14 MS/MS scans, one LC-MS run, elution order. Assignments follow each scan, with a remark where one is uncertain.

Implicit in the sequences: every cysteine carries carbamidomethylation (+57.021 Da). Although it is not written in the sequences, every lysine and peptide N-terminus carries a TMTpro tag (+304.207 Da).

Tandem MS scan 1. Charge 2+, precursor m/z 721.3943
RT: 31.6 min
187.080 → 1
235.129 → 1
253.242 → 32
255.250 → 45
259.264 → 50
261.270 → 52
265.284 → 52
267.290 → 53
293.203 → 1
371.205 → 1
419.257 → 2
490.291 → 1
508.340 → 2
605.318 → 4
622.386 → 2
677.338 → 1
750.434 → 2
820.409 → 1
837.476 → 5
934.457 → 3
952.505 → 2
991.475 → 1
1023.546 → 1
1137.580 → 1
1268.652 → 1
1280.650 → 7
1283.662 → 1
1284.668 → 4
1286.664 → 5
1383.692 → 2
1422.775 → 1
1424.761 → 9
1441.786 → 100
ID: NADSQNGK
Estimated probability: 90%
PTMs: only the fixed ones | Share of listed intensity explained: 28% | Bonds covered: 7 of 7 | Protein match: UDP-N-acetylhexosamine pyrophosphorylase (Uap1, A0A9J7G2E2) | Organism: Cricetulus griseus
Peaks accounted for: b1 = 419.257, b2 = 490.291, y2 = 508.340, b3 = 605.318, y3 = 622.386, y4 = 750.434, b5 = 820.409, y5 = 837.476, b6 = 934.457, y6 = 952.505, b7 = 991.475, y7 = 1023.546, prec = 1441.786

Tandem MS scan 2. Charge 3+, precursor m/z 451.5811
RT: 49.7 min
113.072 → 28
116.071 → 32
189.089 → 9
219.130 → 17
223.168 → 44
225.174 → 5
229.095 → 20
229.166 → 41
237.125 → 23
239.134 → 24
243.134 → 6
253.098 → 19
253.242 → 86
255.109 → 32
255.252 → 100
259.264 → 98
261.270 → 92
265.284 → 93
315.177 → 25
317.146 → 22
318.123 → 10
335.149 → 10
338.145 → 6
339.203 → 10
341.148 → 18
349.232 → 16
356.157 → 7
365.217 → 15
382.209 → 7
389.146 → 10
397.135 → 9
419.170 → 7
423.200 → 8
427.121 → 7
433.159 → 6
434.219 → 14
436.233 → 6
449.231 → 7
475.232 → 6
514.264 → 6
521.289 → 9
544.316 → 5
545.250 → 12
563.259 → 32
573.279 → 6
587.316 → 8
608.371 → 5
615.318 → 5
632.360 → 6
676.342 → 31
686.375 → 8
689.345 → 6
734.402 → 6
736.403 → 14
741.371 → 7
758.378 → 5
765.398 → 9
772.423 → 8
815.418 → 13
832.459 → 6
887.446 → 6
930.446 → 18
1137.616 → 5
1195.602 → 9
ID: TDRLEVCR
Estimated probability: 90%
PTMs: only the fixed ones | Share of listed intensity explained: 13% | Bonds covered: 5 of 7 | Protein match: Muscleblind-like protein 1 isoform X1 (Mbnl1, A0A9J7J467) | Organism: Cricetulus griseus
Peaks accounted for: y2-NH3 = 318.123, y2 = 335.149, b3^2+ = 339.203, y3 = 434.219, b2 = 521.289, y4-H2O = 545.250, y4 = 563.259, y5 = 676.342, y6-NH3 = 815.418, y6 = 832.459, y7-NH3 = 930.446

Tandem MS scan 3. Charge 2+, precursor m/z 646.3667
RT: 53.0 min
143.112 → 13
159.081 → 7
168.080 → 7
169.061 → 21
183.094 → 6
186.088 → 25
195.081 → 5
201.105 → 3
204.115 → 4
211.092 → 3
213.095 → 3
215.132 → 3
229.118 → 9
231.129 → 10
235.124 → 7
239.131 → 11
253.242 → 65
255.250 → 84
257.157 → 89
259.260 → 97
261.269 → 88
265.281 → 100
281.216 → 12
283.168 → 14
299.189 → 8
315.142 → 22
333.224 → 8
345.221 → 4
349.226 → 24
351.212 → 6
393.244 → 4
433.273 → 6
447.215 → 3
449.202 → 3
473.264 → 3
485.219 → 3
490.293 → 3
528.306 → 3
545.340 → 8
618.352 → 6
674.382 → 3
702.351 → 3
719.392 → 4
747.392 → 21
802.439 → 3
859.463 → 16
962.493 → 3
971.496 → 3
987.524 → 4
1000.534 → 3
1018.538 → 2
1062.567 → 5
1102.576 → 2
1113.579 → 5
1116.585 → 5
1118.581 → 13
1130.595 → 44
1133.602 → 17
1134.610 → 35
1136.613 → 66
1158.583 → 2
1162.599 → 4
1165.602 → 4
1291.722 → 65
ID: QGQELSAVR
Estimated probability: 99%
PTMs: only the fixed ones | Share of listed intensity explained: 21% | Bonds covered: 6 of 8 | Protein match: UBX domain-containing protein 1 (LOC113830638, A0A061IF88) | Organism: Cricetulus griseus
Peaks accounted for: y2-NH3 = 257.157, y3 = 345.221, b1 = 433.273, b2-NH3 = 473.264, b2 = 490.293, y5-NH3 = 528.306, y5 = 545.340, b3 = 618.352, y6 = 674.382, b4 = 747.392, y7 = 802.439, y8 = 859.463, b7-H2O = 1000.534, b7 = 1018.538, prec = 1291.722

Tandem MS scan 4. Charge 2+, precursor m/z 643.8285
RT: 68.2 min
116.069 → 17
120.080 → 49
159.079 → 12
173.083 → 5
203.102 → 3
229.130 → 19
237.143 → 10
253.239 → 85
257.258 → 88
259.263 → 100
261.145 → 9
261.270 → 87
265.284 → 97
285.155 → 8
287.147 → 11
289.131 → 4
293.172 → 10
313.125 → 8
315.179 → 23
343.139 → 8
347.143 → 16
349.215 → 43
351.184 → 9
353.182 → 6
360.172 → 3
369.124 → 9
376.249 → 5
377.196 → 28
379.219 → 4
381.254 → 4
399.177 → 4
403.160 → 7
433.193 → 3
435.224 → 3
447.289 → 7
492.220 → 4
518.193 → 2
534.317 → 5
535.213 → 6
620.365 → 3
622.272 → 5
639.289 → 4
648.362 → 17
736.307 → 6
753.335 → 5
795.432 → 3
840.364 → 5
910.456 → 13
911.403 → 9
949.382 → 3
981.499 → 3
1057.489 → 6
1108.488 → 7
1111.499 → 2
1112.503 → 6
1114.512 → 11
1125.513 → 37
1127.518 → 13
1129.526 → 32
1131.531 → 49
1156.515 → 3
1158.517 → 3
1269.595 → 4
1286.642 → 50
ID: AASNFDAMR
Estimated probability: 99%
PTMs: only the fixed ones | Share of listed intensity explained: 20% | Bonds covered: 7 of 8
Peaks accounted for: immonium F = 120.080, y2-NH3 = 289.131, y3-NH3 = 360.172, b1 = 376.249, y3 = 377.196, b2 = 447.289, y4 = 492.220, b3 = 534.317, a4 = 620.365, y5-NH3 = 622.272, y5 = 639.289, b4 = 648.362, y6-NH3 = 736.307, y6 = 753.335, b5 = 795.432, y7 = 840.364, b6 = 910.456, y8 = 911.403, b7 = 981.499, prec = 1286.642

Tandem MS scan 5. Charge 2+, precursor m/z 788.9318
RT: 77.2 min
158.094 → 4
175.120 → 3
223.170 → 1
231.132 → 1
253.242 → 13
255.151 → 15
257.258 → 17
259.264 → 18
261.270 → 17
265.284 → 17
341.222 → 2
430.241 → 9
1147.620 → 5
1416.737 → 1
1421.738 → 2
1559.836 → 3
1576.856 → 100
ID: TGLQLSQDPTGR
Estimated probability: 60%
Other possibilities: none of these (40%)
Peaks accounted for: y1-NH3 = 158.094, y1 = 175.120, y4 = 430.241, b8 = 1147.620, prec = 1576.856

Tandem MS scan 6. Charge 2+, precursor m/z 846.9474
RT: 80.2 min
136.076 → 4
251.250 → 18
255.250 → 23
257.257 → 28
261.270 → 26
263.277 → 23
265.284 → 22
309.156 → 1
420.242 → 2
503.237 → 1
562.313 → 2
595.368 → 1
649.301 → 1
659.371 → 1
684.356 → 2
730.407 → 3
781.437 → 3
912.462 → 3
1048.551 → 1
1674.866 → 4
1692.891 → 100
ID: DYTLDGESGK
Estimated probability: 90%
PTMs: only the fixed ones | Share of listed intensity explained: 43% | Bonds covered: 4 of 9
Peaks accounted for: immonium Y = 136.076, b1 = 420.242, y3 = 595.368, b3 = 684.356, y5 = 781.437, b5 = 912.462, prec = 1692.891

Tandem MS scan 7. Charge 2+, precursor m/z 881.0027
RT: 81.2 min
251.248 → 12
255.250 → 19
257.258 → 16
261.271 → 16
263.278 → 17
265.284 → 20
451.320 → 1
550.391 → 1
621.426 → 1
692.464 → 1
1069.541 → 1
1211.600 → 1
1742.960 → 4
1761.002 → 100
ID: GYTSEQVAAVK
Estimated probability: 90%
PTMs: only the fixed ones | Share of listed intensity explained: 50% | Bonds covered: 4 of 10 | Protein match: DnaJ homolog subfamily B member 12 isoform X2 (Dnajb12, A0A9J7EWE0) | Organism: Cricetulus griseus
Peaks accounted for: y1 = 451.320, y2 = 550.391, y3 = 621.426, y4 = 692.464, b7 = 1069.541, prec = 1761.002

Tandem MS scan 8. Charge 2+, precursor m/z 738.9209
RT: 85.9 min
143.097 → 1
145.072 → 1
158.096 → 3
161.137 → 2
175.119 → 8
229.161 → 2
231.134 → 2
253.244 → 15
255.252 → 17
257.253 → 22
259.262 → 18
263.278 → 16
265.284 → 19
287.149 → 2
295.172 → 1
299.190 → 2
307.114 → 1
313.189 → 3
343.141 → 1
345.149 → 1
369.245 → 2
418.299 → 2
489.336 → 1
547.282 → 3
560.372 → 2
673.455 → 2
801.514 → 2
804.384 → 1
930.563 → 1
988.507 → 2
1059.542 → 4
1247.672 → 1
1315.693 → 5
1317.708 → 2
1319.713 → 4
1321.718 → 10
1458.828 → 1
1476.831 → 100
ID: LAAIQESGVER
Estimated probability: 90%
PTMs: only the fixed ones | Share of listed intensity explained: 46% | Bonds covered: 7 of 10 | Protein match: Proteasome subunit beta (Psmb6, A0A3L7GMZ6) | Organism: Cricetulus griseus
Peaks accounted for: y1 = 175.119, b1 = 418.299, b2 = 489.336, y5 = 547.282, b3 = 560.372, b4 = 673.455, b5 = 801.514, y7 = 804.384, b6 = 930.563, y9 = 988.507, y10 = 1059.542, prec = 1476.831

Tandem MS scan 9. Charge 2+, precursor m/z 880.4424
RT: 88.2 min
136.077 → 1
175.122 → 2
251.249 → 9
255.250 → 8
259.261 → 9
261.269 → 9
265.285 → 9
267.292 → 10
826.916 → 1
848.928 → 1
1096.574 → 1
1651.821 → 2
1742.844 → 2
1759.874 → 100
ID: YCQQVLCETVR
Estimated probability: 60%
Other possibilities: none of these (40%)
Peaks accounted for: immonium Y = 136.077, y1 = 175.122, b6 = 1096.574, prec = 1759.874

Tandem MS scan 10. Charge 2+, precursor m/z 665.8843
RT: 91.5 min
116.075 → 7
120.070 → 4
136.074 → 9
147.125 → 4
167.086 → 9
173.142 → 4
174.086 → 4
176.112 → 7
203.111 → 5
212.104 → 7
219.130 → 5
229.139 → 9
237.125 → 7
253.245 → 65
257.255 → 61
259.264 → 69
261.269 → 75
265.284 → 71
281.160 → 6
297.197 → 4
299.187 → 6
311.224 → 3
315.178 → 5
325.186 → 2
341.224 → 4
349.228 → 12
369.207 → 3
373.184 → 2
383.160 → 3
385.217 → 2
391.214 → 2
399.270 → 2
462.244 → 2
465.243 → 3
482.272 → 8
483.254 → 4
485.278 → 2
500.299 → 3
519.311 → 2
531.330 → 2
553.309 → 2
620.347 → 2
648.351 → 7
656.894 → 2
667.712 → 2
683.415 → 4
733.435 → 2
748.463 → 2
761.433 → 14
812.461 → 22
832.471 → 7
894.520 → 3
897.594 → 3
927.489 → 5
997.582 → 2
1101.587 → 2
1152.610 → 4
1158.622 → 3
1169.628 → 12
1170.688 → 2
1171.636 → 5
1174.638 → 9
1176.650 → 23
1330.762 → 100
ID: VDEIAPNIR
Estimated probability: 90%
PTMs: only the fixed ones | Share of listed intensity explained: 24% | Bonds covered: 5 of 8
Peaks accounted for: y3-NH3 = 385.217, y4-NH3 = 482.272, b2 = 519.311, y5-NH3 = 553.309, b3 = 648.351, y6 = 683.415, a4 = 733.435, b4 = 761.433, y7 = 812.461, b5 = 832.471, y8 = 927.489, prec = 1330.762

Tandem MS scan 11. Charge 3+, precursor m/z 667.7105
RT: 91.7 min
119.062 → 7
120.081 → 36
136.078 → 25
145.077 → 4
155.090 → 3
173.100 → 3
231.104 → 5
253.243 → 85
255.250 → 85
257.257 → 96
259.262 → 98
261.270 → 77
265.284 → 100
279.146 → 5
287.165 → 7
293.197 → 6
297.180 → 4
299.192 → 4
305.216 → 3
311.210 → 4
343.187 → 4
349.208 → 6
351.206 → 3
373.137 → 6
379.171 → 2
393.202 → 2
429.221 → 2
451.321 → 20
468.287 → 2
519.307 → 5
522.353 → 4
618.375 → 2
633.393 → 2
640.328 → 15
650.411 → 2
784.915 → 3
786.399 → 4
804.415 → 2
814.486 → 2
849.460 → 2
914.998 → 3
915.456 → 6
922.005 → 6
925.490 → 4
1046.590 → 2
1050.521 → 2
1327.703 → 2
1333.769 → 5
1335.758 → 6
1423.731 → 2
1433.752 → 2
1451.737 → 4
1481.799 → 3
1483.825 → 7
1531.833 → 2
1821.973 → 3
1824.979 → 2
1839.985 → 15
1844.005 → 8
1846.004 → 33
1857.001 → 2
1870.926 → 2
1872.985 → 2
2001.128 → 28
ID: VDVGRDQEFTVK
Estimated probability: 90%
PTMs: only the fixed ones | Share of listed intensity explained: 11% | Bonds covered: 4 of 11
Peaks accounted for: immonium F = 120.081, intact tag = 305.216, y1 = 451.321, b2 = 519.307, b3 = 618.375, b5-NH3 = 814.486, b10-H2O = 1433.752, b10 = 1451.737, prec = 2001.128

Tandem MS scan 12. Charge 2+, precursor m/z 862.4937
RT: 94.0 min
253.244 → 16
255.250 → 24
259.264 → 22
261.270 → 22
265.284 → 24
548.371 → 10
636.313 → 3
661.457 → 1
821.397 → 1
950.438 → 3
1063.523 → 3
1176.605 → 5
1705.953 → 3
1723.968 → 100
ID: DTDGQELLPK
Estimated probability: 90%
PTMs: only the fixed ones | Share of listed intensity explained: 53% | Bonds covered: 5 of 9
Peaks accounted for: y2 = 548.371, b3 = 636.313, y3 = 661.457, b5 = 821.397, b6 = 950.438, b7 = 1063.523, b8 = 1176.605, prec = 1723.968

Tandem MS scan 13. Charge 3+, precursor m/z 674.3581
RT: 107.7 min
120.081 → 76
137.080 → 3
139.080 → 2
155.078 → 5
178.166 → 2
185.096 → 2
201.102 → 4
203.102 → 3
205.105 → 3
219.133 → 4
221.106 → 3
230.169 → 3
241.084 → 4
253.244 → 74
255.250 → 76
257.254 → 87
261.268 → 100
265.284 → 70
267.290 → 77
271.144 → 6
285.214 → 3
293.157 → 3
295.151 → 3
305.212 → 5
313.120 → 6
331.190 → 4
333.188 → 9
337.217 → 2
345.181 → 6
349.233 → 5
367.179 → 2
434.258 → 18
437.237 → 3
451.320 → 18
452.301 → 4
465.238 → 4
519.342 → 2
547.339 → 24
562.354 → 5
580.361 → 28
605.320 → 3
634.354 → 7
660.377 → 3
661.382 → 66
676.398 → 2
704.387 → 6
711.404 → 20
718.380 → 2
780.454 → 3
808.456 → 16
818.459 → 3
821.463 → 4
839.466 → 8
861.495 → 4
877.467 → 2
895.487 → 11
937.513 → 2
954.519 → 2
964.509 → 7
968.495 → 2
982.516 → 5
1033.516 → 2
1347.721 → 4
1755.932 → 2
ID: ELNFSSAEQMEK
Estimated probability: 99%
PTMs: only the fixed ones | Share of listed intensity explained: 34% | Bonds covered: 11 of 11
Peaks accounted for: immonium F = 120.081, intact tag = 305.212, b1 = 434.258, y1 = 451.320, a2 = 519.342, b2 = 547.339, y2-H2O = 562.354, y2 = 580.361, b3 = 661.382, y3 = 711.404, a4 = 780.454, b4 = 808.456, y4-H2O = 821.463, y4 = 839.466, b5-H2O = 877.467, b5 = 895.487, a6 = 954.519, b6-H2O = 964.509, y5 = 968.495, b6 = 982.516

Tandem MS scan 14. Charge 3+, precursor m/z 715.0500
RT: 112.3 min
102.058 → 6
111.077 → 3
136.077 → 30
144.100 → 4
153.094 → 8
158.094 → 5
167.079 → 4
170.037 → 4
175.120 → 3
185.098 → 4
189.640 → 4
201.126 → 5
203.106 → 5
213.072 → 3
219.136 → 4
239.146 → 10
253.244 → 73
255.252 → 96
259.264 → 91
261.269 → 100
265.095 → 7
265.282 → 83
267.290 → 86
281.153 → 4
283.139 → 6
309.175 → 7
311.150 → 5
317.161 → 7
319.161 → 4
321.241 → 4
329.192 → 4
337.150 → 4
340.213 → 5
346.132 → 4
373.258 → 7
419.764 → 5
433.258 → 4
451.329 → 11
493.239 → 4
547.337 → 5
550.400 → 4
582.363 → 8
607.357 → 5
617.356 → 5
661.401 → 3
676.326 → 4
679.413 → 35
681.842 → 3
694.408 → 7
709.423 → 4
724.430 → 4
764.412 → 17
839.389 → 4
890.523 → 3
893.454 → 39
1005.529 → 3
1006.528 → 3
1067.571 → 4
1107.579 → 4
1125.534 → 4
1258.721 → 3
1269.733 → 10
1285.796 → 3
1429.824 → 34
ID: TQTEEITEDIPMK
Estimated probability: 90%
PTMs: only the fixed ones | Share of listed intensity explained: 13% | Bonds covered: 6 of 12 | Protein match: Isoleucine--tRNA ligase, cytoplasmic (Iars1, G3HP24) | Organism: Cricetulus griseus
Peaks accounted for: y3^2+ = 340.213, y2 = 582.363, b3-H2O = 617.356, y3-H2O = 661.401, y3 = 679.413, b4 = 764.412, b5 = 893.454, b6 = 1006.528, b7 = 1107.579

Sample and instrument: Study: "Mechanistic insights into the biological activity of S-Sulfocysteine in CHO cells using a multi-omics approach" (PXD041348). The sample originates from Cricetulus griseus. The sample: run type: fraction series; strain: CHO-K1 GS; material: cells; extract: tryptic peptides, high pH reversed-phase fraction; fraction: fraction 2. Protein cleavage by trypsin. Measured on timsTOF Pro.